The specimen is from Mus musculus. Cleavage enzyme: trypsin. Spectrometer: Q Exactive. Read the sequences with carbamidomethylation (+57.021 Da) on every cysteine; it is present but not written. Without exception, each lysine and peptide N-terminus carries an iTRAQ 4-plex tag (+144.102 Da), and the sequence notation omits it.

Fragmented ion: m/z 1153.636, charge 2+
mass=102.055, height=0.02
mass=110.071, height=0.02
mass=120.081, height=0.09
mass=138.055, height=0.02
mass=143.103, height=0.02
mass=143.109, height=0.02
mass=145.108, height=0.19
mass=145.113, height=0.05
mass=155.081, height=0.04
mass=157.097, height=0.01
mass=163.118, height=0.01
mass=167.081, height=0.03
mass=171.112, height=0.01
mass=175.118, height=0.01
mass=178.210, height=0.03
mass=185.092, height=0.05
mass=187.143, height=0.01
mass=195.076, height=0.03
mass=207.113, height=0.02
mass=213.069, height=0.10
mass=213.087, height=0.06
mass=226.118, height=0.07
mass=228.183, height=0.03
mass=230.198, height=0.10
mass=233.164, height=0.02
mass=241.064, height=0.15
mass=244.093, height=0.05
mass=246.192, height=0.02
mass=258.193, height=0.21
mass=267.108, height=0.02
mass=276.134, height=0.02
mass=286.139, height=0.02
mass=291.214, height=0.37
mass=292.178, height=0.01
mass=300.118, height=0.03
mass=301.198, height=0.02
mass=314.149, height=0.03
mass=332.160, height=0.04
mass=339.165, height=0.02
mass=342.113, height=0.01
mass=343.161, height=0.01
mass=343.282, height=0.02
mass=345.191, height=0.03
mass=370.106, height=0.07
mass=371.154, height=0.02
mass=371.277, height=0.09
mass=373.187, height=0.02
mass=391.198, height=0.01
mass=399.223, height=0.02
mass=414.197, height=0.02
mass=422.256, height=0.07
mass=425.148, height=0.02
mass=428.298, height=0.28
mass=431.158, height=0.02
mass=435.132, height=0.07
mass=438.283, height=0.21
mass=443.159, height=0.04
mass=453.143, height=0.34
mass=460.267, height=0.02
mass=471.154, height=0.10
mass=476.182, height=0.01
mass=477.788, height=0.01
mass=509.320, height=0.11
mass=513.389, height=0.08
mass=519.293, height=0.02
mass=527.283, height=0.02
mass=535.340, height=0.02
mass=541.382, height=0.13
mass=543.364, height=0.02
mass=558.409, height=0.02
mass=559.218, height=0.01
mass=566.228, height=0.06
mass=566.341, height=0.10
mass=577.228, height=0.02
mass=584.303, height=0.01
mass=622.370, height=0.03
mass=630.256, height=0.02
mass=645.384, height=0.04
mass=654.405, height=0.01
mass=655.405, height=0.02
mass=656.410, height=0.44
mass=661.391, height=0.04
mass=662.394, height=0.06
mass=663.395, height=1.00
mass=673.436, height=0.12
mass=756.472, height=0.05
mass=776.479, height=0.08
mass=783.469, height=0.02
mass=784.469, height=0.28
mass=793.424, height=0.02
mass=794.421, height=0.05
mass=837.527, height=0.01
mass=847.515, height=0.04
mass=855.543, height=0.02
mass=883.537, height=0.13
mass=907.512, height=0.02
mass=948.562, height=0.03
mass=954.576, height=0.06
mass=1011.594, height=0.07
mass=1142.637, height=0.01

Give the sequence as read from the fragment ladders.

The precursor, m/z 1153.636 with charge state 2+, has neutral mass 2305.257 Da.

y series from the C-terminal end, starting value H2O + H+ (19.018):
y1 291.214: +272.196 = K(+144.10)
y2 438.283: +147.069 = F
y3 509.320: +71.037 = A
y4 566.341: +57.021 = G
y5 663.395: +97.054 = P
y6 776.479: +113.084 = L/I
y7 847.515: +71.036 = A
y8 948.562: +101.047 = T
Subtract the last y ion from the whole peptide (MH+): 1357.70 = residues left unassigned

b-ion series, N-terminus onward, starting at 1.007 (a proton):
b1 258.193: +257.186 = L/I with the terminal +144.10
b2 371.277: +113.084 = L/I
b3 428.298: +57.021 = G
b4 541.382: +113.084 = L/I
b5 656.410: +115.028 = D
b6 784.469: +128.059 = Q
b7 883.537: +99.068 = V
b8 954.576: +71.039 = A
b9 1011.594: +57.018 = G
b10 1142.637: +131.043 = M

From b 1142.637, y 948.562 and the neutral mass: 216.07 = a gap (could be D + T, or E + S, in either order)

What the steps support is LLGLDQVAGM<gap 216.07>TALPGAFK; they leave the rest open. Read L as L or I.

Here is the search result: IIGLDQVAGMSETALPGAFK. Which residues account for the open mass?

SE weighs 216.075, for the gap of 216.07.
Peptide mass: 2305.260 Da (calculated).

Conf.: 0.99
Marked peaks:
291.214  y1+
438.283  y2+
509.320  y3+
566.341  y4+
663.395  y5+
776.479  y6+
847.515  y7+
948.562  y8+
258.193  b1+
371.277  b2+
428.298  b3+
541.382  b4+
656.410  b5+
784.469  b6+
883.537  b7+
954.576  b8+
1011.594  b9+
1142.637  b10+
230.198  a1+
343.282  a2+
513.389  a4+
756.472  a6+
855.543  a7+
155.081  int PG
171.112  int IG
226.118  int PGA
244.093  int DQ
276.134  int GAF
286.139  int GLD
343.161  int DQV
373.187  int PGAF
399.223  int IGLD
414.197  int GLDQ
102.055  E immonium
120.081  F immonium
145.108  cleaved tag